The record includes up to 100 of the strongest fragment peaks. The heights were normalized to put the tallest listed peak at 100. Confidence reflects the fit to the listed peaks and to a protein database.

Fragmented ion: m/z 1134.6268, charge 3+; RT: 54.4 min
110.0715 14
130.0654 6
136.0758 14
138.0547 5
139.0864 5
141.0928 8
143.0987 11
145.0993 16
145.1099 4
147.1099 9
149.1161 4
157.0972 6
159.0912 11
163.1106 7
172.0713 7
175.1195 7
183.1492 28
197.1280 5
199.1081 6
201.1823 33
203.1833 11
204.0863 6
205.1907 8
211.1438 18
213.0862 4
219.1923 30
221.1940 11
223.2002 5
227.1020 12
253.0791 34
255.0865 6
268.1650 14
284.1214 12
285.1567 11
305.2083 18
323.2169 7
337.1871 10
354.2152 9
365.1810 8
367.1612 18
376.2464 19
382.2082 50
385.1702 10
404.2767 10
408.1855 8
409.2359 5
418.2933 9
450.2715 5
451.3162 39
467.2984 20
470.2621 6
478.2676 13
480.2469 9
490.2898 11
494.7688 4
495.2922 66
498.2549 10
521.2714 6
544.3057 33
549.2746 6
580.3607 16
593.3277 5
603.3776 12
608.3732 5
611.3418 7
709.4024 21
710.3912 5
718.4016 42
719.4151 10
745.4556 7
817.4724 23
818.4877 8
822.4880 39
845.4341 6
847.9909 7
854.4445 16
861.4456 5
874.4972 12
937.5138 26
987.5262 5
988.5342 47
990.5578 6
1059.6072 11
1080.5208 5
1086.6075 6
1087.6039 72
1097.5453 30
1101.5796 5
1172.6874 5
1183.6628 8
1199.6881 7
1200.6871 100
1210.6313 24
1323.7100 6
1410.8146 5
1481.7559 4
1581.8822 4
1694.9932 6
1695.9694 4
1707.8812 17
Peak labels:
VG internal	157.0972
GN internal	172.0713
IP-CO internal	183.1492
PE-CO internal	199.1081
IP internal	211.1438
PE internal	227.1020
PIG internal	268.1650
PEG internal	284.1214
IGN internal	285.1567
b1	376.2464
PIGN internal	382.2082
PEGT internal	385.1702
y1	451.3162
b2	490.2898
PIGNL internal	495.2922
PEGTI internal	498.2549
y6++	549.2746
y2	580.3607
b3	603.3776
PEGTII internal	611.3418
y3	709.4024
b4	718.4016
b5	817.4724
y4	822.4880
y12-H2O++	845.4341
y12++	854.4445
b6	874.4972
y5	937.5138
y15-H2O++	987.5262
b7	988.5342
a8	1059.6072
y6-NH3	1080.5208
b8	1087.6039
y6	1097.5453
y17++	1101.5796
a9	1172.6874
b9-NH3	1183.6628
b9	1200.6871
y7	1210.6313
y8	1323.7100
b11	1410.8146
y10	1481.7559
b13	1581.8822
b14	1694.9932
y12	1707.8812
Peptide matches:
#1 (itraq8)-ANLDVGNVIPIGNLPEGTIIC(cam)N(deam)LEEK(itraq8) | confident
Formula: C135[13C]14H249N37[15N]2O48S; Calculated mass: 3400.8373 Da; Error: +6.2 ppm; Cleavages seen: 21 of 25; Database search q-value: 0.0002; Measured neutral mass: 3400.859 Da

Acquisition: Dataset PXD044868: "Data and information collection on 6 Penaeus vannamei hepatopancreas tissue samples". organism=Penaeus vannamei. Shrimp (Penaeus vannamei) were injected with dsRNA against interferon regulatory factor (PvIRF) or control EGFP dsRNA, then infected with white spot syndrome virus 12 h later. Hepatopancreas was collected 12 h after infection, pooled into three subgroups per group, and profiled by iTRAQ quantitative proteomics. Conditions of this sample: material: hepatopancreas; treatment: white spot syndrome virus infection; time: 12 h post infection. Digestion enzyme: trypsin. Acquisition was done on Q Exactive HF.